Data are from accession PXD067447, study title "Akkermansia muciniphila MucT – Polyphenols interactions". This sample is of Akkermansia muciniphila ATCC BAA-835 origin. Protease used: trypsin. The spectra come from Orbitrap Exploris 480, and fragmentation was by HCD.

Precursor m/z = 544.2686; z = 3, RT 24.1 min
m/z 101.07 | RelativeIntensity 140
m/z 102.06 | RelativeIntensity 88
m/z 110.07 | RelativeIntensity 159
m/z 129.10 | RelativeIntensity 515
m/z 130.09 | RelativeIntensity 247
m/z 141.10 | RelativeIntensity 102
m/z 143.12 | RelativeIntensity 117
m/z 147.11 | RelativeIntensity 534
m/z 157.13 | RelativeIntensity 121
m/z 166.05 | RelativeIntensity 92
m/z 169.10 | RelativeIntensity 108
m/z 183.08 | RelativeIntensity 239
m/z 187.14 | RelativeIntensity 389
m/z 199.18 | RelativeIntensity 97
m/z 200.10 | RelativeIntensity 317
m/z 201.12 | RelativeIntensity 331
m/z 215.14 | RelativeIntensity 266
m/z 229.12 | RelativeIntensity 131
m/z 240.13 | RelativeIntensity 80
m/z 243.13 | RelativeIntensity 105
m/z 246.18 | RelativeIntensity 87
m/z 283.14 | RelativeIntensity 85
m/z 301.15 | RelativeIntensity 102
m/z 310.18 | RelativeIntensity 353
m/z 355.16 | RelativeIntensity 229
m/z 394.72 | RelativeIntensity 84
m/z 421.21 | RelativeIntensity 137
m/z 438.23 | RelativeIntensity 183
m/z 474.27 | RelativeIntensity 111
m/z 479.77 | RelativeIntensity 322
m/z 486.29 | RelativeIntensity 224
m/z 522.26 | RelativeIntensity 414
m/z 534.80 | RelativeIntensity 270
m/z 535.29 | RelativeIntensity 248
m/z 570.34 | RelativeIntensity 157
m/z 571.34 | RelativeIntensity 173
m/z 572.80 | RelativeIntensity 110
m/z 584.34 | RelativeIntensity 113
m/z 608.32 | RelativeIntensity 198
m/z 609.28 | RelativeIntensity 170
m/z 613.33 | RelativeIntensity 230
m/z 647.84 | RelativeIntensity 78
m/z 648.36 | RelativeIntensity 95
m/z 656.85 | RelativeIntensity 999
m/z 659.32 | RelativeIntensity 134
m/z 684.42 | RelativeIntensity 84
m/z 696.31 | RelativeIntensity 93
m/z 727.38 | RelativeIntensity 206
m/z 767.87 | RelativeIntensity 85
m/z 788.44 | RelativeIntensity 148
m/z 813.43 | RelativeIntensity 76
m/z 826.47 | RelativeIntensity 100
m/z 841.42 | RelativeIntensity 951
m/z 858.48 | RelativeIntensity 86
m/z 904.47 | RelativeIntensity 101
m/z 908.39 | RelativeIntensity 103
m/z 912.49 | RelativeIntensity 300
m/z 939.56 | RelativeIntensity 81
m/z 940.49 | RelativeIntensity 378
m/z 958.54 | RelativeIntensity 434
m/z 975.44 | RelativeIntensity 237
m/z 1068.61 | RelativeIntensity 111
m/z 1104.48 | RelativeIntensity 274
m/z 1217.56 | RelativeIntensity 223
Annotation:
- 147.11: y1 +K
- 310.18: y2 +Y
- 522.26: y4 +PD
- 659.32: y5 +H
- 975.44: y8 +NCV
- 1104.48: y9 +E
- 1217.56: y10 +I
- 609.28: y10++
- 200.10: b2 +AQ
- 301.15: b3 +T
- 129.10: y1-H2O
- 130.09: y1-NH3
- 183.08: b2-NH3
- 283.14: b3-H2O
- 101.07: imm(Q)
- 102.06: imm(E)
- 110.07: imm(H)
ID: AQTIIENCVHPDYK
ID confidence: 0.99
Formula: C71H111N19O23S
Share of listed intensity explained: 31%
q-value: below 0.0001
Protein's organism: Akkermansia muciniphila
Measured neutral mass: 1629.784 Da
Residues the ladder does not order: A1-Q2, N7-V9, P11-D12